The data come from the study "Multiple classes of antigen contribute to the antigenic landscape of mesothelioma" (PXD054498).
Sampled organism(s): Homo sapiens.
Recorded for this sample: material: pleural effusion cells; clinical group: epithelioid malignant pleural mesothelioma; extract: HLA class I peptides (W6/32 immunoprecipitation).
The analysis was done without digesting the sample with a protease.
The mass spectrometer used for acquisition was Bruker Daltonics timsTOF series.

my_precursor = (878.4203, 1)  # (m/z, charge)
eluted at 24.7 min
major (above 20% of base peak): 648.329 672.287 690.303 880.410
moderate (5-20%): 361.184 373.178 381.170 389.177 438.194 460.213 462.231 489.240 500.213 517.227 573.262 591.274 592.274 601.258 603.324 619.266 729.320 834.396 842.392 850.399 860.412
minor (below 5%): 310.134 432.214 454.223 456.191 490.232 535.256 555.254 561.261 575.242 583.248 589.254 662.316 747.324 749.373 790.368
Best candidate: ETPAGYAGL, 0.99
Mods: none; Matched intensity: 60%; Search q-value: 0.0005; Measured neutral mass: 877.413 Da; Order not shown by the fragments: P3-Y6
Identified fragments:
mz,ion
381.170,b4-H2O
389.177,internal-PAGY
438.194,b5-H2O
460.213,internal-PAGYA
591.274,a6
601.258,b6-H2O
619.266,b6
648.329,y7
662.316,a7
672.287,b7-H2O
690.303,b7
729.320,b8-H2O
747.324,b8
749.373,y8
860.412,p-H2O